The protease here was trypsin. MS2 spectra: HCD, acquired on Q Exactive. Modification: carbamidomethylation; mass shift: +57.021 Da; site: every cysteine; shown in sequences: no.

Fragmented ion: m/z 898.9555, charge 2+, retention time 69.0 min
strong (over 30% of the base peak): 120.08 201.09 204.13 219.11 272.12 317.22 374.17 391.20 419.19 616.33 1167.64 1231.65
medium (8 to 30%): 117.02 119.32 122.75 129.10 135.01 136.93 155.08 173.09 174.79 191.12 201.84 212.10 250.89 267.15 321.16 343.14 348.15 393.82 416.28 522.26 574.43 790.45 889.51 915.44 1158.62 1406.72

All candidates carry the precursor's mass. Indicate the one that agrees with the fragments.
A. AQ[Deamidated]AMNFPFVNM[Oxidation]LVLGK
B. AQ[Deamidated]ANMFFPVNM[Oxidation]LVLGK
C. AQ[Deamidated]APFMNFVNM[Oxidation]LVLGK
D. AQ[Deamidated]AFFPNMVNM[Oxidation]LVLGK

AQ[Deamidated]AFFPNMVNM[Oxidation]LVLGK, option D. The b and y ions that match come to 7 for A, 7 for B, 7 for C and 10 for D.

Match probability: 98%
Fragment ions: imm F 120.08, y1-H2O 129.10, a2 173.09, int AF-CO 191.12, b2 201.09, y2 204.13, int PN 212.10, int AF 219.11, b3 272.12, y3 317.22, int PNM 343.14, int Q[Deamidated]AF 348.15, a4 391.20, y4 416.28, b4 419.19, y11(2+) 616.33, y7 790.45, y8 889.51, y11 1231.65